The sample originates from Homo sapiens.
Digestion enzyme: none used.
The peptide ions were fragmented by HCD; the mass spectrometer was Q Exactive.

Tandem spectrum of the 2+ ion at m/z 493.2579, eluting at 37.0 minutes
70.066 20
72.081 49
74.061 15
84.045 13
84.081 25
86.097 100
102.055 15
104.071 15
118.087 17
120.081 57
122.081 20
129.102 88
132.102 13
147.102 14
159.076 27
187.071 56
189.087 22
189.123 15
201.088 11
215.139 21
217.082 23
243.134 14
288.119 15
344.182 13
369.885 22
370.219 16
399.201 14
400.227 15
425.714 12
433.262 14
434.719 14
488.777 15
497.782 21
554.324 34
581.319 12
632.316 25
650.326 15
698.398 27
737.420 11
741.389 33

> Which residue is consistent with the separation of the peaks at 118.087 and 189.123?
The match is alanine (A): gap 71.036, residue mass 71.037.

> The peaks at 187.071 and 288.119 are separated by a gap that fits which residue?
The step is 101.048; threonine (T) has residue mass 101.048 and matches it.

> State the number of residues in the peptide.
9 residues long.

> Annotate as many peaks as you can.
118.087 y1 +V, 189.123 y2 +A, 698.398 y6, 400.227 y7(2+) +T, 187.071 b2 +GE, 288.119 b3 +T, 650.326 b6 +PKH, 399.201 b7(2+) +F, 434.719 b8(2+) +A, 632.316 b6-H2O, 425.714 b8-H2O(2+), 159.076 a2, 581.319 internal PKHFA, 70.066 immonium P, 72.081 immonium V, 74.061 immonium T, 84.045 immonium E-H2O, 84.081 immonium K-NH3, 102.055 immonium E, 120.081 immonium F

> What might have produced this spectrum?
* GETPKHFAV - 0.99

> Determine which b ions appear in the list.
b2, b3, b6, b7 and b8.

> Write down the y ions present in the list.
y1, y2, y6 and y7.

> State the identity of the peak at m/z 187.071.
m/z 187.071 represents b2, namely the first 2 residues (GE), charge 1+.

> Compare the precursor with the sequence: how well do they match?
Calc. m/z 493.2587, error -1.7 ppm.